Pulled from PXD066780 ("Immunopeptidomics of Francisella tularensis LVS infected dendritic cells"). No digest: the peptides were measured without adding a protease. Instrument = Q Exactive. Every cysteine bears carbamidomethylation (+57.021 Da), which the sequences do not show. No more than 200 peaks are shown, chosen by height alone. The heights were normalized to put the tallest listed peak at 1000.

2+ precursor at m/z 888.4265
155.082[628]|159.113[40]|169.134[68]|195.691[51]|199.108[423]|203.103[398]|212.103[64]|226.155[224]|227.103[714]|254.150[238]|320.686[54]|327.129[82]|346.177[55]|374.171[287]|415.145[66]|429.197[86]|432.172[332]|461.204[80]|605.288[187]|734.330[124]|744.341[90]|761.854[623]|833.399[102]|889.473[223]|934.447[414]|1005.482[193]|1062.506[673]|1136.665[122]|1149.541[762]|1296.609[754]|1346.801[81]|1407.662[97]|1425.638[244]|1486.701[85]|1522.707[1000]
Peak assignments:
mz,ion
605.288,y5
734.330,y6
833.399,y7
934.447,y8
1005.482,y9
1062.506,y10
1149.541,y11
1296.609,y12
1425.638,y13
1522.707,y14
761.854,y14(2+)
155.082,b2
254.150,b3
226.155,a3
199.108,internal PE-CO
227.103,internal PE
374.171,internal PEF
461.204,internal PEFS
ID: GPVPEFSGATVERVSED
Est. probability: 99%
Mods: none | Calculated mass: 1774.8374 Da | Mass error: +0.6 ppm | Explained intensity: 79% | Source protein: Lambda-crystallin homolog (Cryl1, Q99KP3) | Species: Mus musculus | Precursor neutral mass: 1774.838 Da | Stretches of unproven order: G1-P2, R13-D17